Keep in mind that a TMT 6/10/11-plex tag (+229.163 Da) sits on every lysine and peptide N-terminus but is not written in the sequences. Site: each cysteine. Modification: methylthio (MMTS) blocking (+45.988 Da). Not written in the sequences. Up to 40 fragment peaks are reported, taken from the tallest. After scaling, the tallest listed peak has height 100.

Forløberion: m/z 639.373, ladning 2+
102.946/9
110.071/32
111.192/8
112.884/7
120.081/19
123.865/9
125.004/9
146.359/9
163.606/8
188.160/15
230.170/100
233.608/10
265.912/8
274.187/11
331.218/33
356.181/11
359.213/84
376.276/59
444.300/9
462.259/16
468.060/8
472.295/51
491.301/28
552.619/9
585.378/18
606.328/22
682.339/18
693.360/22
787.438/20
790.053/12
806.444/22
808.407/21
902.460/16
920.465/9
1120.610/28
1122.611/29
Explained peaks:
376.276: y1 +K
491.301: y2 +D
606.328: y3 +D
693.360: y4 +S
806.444: y5 +L
359.213: b1 +E
472.295: b2 +I
585.378: b3 +L
787.438: b5 +SD
902.460: b6 +D
331.218: a1
444.300: a2
230.170: cleaved tag
Peptide call: EILSDDK, firm
Mods: only the fixed ones | Share of listed intensity explained: 61% | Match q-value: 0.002 | Observed mass: 1276.731 Da | Residues the ladder does not order: none

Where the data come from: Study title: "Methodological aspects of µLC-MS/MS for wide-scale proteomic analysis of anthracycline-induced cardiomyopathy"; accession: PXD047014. The origin of the sample is Oryctolagus cuniculus. Recorded for this sample: strain: New Zealand White; material: left ventricular myocardium; tmt channels: daunorubicin-treated and saline control, 3 animals each. Peptides were produced with trypsin as the protease. Instrument and fragmentation method: Q Exactive, HCD.